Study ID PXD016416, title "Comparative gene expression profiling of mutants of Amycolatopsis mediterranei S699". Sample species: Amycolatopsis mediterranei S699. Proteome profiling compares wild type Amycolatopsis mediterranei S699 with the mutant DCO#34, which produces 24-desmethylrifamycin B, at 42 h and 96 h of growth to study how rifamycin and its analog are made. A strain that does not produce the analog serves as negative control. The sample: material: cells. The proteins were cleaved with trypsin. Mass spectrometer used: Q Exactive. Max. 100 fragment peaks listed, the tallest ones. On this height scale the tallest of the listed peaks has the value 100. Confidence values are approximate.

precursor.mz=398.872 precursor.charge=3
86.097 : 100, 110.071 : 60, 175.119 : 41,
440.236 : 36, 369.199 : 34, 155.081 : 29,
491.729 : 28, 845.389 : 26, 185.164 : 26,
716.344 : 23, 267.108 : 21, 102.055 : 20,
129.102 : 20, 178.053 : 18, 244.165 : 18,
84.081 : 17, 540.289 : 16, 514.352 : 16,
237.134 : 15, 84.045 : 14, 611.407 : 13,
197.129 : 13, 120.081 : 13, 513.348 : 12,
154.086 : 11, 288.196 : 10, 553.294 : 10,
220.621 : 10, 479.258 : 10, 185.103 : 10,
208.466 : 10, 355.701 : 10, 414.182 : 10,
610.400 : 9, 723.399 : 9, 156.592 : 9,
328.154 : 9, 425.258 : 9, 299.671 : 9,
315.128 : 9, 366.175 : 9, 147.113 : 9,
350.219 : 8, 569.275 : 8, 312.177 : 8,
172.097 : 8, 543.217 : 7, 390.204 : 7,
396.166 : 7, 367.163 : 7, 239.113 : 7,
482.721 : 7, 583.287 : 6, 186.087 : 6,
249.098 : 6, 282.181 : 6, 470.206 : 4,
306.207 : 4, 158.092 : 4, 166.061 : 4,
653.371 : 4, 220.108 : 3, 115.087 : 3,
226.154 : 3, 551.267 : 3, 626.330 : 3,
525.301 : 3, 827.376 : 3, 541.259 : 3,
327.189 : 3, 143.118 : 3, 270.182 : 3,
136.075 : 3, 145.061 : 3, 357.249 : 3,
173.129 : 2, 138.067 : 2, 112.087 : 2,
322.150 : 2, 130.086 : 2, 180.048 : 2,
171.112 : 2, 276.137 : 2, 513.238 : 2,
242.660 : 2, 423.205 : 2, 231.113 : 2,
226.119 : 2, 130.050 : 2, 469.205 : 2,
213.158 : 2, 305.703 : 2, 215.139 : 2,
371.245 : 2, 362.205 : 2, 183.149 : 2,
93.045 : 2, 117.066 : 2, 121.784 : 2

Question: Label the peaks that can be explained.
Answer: 86.097 [imm. L/I] | 110.071 [imm. H] | 175.119 [y1] | 440.236 [y4] | 369.199 [y3] | 491.729 [y8^2] | 845.389 [y7] | 185.164 [a2] | 716.344 [y6] | 267.108 [internal-HE] | 102.055 [imm. E] | 237.134 [internal-VH] | 84.045 [imm. E-H2O] | 120.081 [imm. F] | 220.621 [y4^2] | 479.258 [b4] | 185.103 [y3^2] | 156.592 [y2^2] | 328.154 [y8^3] | 366.175 [internal-VHE] | 350.219 [b3] | 569.275 [y5] | 312.177 [y2] | 543.217 [internal-HEFE] | 239.113 [internal-HE-CO] | 482.721 [y8-H2O^2] | 249.098 [internal-HE-H2O] | 158.092 [y1-NH3] | 551.267 [y5-H2O] | 626.330 [b5] | 827.376 [y7-H2O] | 541.259 [y9^2] | 112.087 [imm. R-NH3] | 276.137 [y5-H2O^2] | 213.158 [b2]

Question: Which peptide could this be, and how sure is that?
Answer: IVHEFEAGHR, 99%